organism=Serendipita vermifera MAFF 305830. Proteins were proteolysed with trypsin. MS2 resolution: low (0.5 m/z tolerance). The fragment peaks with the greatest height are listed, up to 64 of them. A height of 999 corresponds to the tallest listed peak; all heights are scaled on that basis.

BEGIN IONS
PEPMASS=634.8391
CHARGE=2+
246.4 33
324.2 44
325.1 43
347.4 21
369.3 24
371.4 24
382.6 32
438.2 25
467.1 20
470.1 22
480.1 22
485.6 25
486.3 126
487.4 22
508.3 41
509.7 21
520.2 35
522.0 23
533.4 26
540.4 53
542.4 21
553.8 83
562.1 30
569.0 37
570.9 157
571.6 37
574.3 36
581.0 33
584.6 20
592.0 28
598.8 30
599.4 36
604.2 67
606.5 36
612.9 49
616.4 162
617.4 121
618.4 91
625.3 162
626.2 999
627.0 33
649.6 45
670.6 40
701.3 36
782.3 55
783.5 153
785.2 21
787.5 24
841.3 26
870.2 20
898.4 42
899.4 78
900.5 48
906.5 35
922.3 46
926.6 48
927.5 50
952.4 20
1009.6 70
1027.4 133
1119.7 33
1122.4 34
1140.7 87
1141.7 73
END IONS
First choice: KLEDAITETVK, carrying a sodium ion in place of a proton (+21.982 Da) at an undetermined site
Assignment confidence: highly likely
Protein match: Transcriptional coregulator SSA1 (M408DRAFT_14736, A0A0C2X286); Protein's organism: Serendipita vermifera; Measured neutral mass: 1267.664 Da
Ions assigned:
347.4  y3
599.4  y5
783.5  y7
898.4  y8
1027.4  y9
1140.7  y10
570.9  y10++
371.4  b3
486.3  b4
670.6  b6
1009.6  y9-H2O
540.4  b5-NH3
626.2  parent-H2O++
487.4  b4 iso1
1141.7  y10 iso1